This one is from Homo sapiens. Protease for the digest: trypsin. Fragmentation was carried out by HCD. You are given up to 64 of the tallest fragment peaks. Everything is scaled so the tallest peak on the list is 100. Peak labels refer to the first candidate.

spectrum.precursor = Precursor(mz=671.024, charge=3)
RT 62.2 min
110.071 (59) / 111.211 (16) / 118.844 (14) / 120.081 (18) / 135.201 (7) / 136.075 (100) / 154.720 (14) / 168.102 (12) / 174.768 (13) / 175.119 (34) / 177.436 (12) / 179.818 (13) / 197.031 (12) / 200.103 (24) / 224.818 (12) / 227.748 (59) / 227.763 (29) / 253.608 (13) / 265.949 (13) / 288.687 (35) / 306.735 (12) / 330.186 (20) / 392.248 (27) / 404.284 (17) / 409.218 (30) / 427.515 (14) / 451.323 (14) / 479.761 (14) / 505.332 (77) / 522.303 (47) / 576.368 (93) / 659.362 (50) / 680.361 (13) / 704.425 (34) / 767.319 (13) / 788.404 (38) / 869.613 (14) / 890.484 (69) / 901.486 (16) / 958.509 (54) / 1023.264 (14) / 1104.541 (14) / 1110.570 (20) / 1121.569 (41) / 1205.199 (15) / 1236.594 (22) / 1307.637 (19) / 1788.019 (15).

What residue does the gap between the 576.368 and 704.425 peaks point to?
Observed difference: 128.057. Matching residue: glutamine (Q). Residue mass: 128.059.

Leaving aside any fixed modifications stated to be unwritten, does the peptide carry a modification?
Yes. Mods: a TMTpro tag on the N-terminus.

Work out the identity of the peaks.
136.075: imm Y; 576.368: b(3)+; 505.332: b(2)+; 890.484: b(6)+; 110.071: imm H; 958.509: y(8)+; 659.362: y(5)+; 522.303: y(4)+; 1121.569: y(9)+; 788.404: y(6)+; 175.119: y(1)+; 704.425: b(4)+; 409.218: y(3)+; 392.248: b(1)+; 200.103: int. AQ; 1236.594: y(10)+; 1110.570: b(8)+; 330.186: y(5)++; 1307.637: y(11)+; 901.486: y(7)+; 1104.541: y(9)-NH3+; 479.761: y(8)++

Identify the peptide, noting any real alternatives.
[TMTpro]-SIAQADYGLEHLAYR
Posterior probability: 99%

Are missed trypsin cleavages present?
No site was missed.

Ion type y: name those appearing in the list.
y1, y3, y4, y5, y6, y7, y8, y9, y10 and y11.

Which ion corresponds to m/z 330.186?
m/z 330.186 is due to y(5)++, that is, the last 5 residues (HLAYR), charge 2+.